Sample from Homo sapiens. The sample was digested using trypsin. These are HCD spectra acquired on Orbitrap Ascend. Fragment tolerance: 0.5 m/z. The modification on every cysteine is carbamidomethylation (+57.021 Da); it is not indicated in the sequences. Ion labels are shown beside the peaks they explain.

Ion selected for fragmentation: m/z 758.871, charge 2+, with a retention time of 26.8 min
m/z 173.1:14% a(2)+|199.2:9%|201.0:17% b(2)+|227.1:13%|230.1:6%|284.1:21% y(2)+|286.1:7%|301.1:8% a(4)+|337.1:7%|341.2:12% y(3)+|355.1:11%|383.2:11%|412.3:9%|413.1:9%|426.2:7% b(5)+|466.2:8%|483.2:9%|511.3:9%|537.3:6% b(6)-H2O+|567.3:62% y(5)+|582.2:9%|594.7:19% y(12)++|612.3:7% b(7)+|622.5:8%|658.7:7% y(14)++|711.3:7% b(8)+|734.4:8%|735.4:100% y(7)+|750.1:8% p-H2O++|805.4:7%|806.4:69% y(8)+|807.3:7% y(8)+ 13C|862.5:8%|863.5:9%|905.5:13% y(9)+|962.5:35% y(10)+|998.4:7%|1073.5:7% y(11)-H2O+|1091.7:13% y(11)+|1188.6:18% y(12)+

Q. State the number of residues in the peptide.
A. Residues: 16.

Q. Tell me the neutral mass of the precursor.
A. 1515.727 Da, i.e. (m/z − 1.00728) × 2.

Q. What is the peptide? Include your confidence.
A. AEAGPEGVAPAPEGEK[+8.0142] (near certain, 99%)

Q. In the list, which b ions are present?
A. b2, b5, b7 and b8.

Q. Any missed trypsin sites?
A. No site was missed.

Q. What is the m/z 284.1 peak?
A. m/z 284.1, ion y(2)+, the last 2 residues (EK), charge 1+.

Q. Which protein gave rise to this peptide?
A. Hypoxia up-regulated protein 1 (HYOU1, Q9Y4L1), residues 670 to 685.